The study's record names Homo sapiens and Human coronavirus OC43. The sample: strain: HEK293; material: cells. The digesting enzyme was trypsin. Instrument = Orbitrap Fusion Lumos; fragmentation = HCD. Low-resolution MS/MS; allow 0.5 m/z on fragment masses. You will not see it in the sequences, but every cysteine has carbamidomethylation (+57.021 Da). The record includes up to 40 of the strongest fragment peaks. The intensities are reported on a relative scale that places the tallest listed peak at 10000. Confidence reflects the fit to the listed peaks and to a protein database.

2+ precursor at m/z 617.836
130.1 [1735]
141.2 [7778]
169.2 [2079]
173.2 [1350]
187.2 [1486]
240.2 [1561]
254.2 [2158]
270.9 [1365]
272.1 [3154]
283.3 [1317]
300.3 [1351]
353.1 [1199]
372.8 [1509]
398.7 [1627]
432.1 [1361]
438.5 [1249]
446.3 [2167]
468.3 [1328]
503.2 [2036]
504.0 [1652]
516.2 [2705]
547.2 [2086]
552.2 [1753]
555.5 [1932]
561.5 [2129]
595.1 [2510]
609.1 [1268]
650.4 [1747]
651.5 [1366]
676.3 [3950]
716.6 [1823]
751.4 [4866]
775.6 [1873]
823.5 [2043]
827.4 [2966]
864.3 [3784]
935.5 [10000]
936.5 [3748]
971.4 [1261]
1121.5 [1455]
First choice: SVIAPSLEQYK
How sure: 0.99
Modifications: none | Matched intensity: 37% | Cleavages seen: 5 of 10 | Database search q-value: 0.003 | Precursor neutral mass: 1233.657 Da
Labelled peaks:
y1-NH3+	130.1
b2-H2O+	169.2
b2+	187.2
a3+	272.1
b3+	300.3
b4-H2O+	353.1
b5+	468.3
b6+	555.5
precursor-H2O++	609.1
b7-H2O+	650.4
y7+	864.3
y8+	935.5
y8+ 13C	936.5